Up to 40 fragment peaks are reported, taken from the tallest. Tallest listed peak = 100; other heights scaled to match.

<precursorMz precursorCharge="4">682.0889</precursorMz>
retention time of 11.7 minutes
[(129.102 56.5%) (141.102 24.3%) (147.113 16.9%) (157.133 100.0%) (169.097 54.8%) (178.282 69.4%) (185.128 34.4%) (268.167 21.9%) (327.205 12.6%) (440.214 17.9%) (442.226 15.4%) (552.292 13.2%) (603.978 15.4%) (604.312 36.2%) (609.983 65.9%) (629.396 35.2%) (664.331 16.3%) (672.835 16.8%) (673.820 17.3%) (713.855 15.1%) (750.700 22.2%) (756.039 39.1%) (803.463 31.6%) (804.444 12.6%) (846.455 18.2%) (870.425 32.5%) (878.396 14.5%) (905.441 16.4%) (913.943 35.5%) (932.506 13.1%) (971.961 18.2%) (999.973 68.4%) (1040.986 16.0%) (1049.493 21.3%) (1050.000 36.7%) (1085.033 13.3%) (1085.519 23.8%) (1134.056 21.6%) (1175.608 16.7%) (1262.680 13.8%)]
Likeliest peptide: ALSSTPAVGDSPENHSGSVESSPGSLKK 90%
Modified residues: none
Backbone bonds with an ion: 14 of 27
Protein: Tudor domain-containing protein 5 (Tdrd5, Q5VCS6)
Organism: Mus musculus
Neutral mass: 2724.326 Da
Stretches of unproven order: S3-T5, G9-D10, P12-H15, G17-V19, P23-K27
Annotation:
y1-H2O: 129.102
PA-CO internal: 141.102
y1: 147.113
a2: 157.133
PA internal: 169.097
b2: 185.128
PAV internal: 268.167
PAVGD internal: 440.214
b5-H2O: 442.226
y6: 629.396
y27⁴⁺: 664.331
y23³⁺: 756.039
y8: 803.463
y17²⁺: 870.425
y18-NH3²⁺: 905.441
y18²⁺: 913.943
y9: 932.506
y20²⁺: 999.973
y21-NH3²⁺: 1040.986
y21²⁺: 1049.493
y21²⁺ isotope: 1050.000
y22²⁺: 1085.033
y12: 1175.608
y13: 1262.680

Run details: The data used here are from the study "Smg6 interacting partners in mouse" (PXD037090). Sample organism: Mus musculus. Sample details: material: chromatoid body from testis; genotype: control (Smg6 floxed, Ngn3-Cre negative); extract: DDX4 immunoprecipitation (chromatoid body isolation). The protease used was trypsin. Mass spectrometer LTQ Orbitrap Elite, fragmentation HCD.